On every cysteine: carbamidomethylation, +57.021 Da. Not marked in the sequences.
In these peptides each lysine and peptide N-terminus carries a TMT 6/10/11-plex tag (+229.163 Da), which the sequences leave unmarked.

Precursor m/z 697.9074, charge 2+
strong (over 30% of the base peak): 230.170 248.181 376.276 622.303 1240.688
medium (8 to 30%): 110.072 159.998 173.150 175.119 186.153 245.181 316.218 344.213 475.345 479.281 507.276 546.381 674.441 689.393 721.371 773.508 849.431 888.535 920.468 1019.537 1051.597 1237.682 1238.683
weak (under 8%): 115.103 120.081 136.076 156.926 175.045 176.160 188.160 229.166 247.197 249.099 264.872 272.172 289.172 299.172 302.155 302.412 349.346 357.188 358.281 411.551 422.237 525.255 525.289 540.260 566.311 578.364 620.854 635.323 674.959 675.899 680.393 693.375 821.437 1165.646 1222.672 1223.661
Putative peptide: NYDVQAVK, 99%
Modifications: only the fixed ones; Backbone bonds with an ion: 7 of 7; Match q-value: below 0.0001; Protein match: Catalase-peroxidase (katG, Q31MN3); Residues: 442-449; Species: Synechococcus elongatus
Fragment assignments:
m/z 136.076: Imm-Y
m/z 230.170: intact tag
m/z 299.172: internal VQA
m/z 316.218: a1
m/z 344.213: b1
m/z 376.276: y1
m/z 475.345: y2
m/z 479.281: a2
m/z 507.276: b2
m/z 546.381: y3
m/z 622.303: b3
m/z 674.441: y4
m/z 689.393: p-NH3++
m/z 693.375: a4
m/z 721.371: b4
m/z 773.508: y5
m/z 821.437: a5
m/z 849.431: b5
m/z 888.535: y6
m/z 920.468: b6
m/z 1019.537: b7
m/z 1051.597: y7

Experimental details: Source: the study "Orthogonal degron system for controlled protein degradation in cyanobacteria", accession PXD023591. Taxon: Synechococcus elongatus PCC 7942 = FACHB-805. Conditions of this sample: strain: PCC 7942; method: TMT labelling, nanoLC-MS/MS Q Exactive HF-X, HCD DDA; mixed conditions: uninduced, 2 h induced, 4 h induced degron system (3 replicates each). The protease used was trypsin.